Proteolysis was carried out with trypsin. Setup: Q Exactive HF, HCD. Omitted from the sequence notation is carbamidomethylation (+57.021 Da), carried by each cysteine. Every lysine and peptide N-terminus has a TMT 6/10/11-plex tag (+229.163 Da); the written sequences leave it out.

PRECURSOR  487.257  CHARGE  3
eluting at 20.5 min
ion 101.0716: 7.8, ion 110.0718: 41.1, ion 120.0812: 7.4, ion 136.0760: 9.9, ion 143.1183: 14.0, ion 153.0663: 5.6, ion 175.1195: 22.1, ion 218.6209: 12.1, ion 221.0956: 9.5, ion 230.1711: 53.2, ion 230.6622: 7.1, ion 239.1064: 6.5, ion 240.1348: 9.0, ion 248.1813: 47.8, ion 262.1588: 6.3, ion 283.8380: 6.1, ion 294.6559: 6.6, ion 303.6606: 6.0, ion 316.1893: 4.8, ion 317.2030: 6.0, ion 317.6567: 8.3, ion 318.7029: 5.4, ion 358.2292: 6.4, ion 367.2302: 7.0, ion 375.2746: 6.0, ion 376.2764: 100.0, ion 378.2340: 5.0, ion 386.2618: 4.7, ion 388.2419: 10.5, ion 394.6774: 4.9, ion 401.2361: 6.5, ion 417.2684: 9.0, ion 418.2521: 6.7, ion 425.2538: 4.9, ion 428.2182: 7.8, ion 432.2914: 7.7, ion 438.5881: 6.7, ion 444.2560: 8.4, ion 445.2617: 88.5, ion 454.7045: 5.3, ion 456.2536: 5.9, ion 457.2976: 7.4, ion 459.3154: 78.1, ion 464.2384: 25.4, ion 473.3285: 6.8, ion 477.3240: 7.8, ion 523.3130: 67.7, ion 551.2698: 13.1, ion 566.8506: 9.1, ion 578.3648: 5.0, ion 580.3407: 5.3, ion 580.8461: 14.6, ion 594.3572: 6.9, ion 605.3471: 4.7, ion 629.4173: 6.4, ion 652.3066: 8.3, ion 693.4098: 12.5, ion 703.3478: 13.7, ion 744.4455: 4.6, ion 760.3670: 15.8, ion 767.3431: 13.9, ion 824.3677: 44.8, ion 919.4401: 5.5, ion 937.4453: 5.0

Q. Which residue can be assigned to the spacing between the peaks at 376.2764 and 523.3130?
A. That is a gap of 147.0366, so it matches methionine (M) with oxidation (residue mass 147.0354).

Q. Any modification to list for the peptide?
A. Yes, it bears oxidation on M2 and oxidation on M8.

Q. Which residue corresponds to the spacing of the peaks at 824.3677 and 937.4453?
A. For a gap of 113.0776, the match is leucine or isoleucine (L/I), with residue mass 113.0841.

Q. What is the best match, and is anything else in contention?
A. SM(+15.99)STDGLM(+15.99)K, firm, 99%

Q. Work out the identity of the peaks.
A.
ion	m/z
y1	376.2764
y2-CH4SO	459.3154
y2	523.3130
tag ion	230.1711
b6	824.3677
b2	464.2384
b6-CH4SO	760.3670
b5	767.3431
b5-CH4SO	703.3478
b3	551.2698
y4	693.4098
b4	652.3066
y4-CH4SO	629.4173
y2^2+	262.1588
b1	317.2030
b7-H2O	919.4401
y3^2+	318.7029
b7	937.4453
y5-CH4SO	744.4455

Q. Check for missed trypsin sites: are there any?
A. There are none.

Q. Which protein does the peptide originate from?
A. Citrate synthase, mitochondrial (Cs, Q8VHF5), residues 451 to 459 (other genes whose proteins hold it: 1).

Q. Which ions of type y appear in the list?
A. y1, y2, y3 and y4.